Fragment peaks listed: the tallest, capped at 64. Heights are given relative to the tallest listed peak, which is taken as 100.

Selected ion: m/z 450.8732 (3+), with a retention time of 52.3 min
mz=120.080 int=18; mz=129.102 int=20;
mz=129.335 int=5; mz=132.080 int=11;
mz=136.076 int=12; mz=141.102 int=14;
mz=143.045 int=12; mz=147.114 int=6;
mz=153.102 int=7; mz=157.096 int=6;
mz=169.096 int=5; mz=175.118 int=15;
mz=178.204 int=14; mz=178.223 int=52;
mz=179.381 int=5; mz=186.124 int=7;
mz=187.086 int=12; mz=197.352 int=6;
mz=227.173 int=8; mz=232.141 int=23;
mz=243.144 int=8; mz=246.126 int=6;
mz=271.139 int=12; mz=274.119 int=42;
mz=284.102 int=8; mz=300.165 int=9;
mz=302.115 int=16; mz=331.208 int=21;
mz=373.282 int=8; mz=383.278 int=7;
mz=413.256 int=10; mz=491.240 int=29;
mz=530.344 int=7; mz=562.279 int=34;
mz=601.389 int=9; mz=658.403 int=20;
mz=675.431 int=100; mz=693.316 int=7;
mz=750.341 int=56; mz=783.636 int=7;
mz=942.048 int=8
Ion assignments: 175.12 [y1 +R] | 232.14 [y2 +G] | 331.21 [y3 +V] | 491.24 [y4 +C[+57.0215]] | 246.13 [y4²⁺] | 562.28 [y5 +A] | 693.32 [y6 +M] | 750.34 [y7 +G] | 302.12 [b2 +DW] | 284.10 [b2-H2O] | 274.12 [a2]
Top hit: DWGK[+114.0429]GMAC[+57.0215]VGR
Match probability: 99%
Mods: a diglycine remnant of ubiquitin on K4 and carbamidomethylation on C8
Elemental formula: C55H87N19O17S2
Precursor mass error: +0.7 ppm
Intensity explained: 38%
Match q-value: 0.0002
Taxon: Homo sapiens
Order not fixed by the main ion series: D1-W2, G3-K4

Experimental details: Sample from Homo sapiens. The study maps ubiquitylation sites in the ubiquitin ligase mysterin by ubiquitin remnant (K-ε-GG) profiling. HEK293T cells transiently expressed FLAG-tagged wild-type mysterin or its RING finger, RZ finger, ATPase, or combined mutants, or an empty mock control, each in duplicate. Digestion of the proteins employed trypsin. Fragment spectra were generated by HCD and measured on Orbitrap Fusion Lumos.